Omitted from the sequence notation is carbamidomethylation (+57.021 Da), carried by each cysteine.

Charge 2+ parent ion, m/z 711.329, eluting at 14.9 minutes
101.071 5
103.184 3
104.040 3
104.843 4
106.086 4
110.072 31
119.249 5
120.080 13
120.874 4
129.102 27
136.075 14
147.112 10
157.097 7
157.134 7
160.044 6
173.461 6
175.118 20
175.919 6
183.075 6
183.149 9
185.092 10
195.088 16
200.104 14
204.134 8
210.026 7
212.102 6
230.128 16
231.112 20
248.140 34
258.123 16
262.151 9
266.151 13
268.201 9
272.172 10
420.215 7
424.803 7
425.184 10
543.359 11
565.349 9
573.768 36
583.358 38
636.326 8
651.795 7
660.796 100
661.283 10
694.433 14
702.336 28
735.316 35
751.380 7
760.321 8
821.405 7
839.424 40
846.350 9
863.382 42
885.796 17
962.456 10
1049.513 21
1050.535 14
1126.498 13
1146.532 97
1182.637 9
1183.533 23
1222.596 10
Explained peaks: 175.118 = y1; 262.151 = y2; 735.316 = y6; 863.382 = y7; 962.456 = y8; 1146.532 = y10; 573.768 = y10(2+); 661.283 = y5-NH3; 846.350 = y7-NH3; 258.123 = b2-H2O; 101.071 = a1; 248.140 = a2; 702.336 = prec-H2O(2+); 120.080 = immonium F
Suggested sequence: QFPSVQGQQCSR
Estimated confidence: fairly confident
PTMs: only the fixed ones | Elemental formula: C58H92N20O20S | Monoisotopic mass: 1420.6517 Da | Matched intensity: 35% | Bond coverage: 6 of 11 | Protein: CinA-like protein (VC_1252, Q9KSK4) | Organism: Vibrio cholerae

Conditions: Derived from Vibrio cholerae O1 biovar El Tor str. N16961. The sample: strain: N16961; material: membrane fraction; fraction: gel band 10. Digest: trypsin. MS instrument: Orbitrap Fusion Lumos.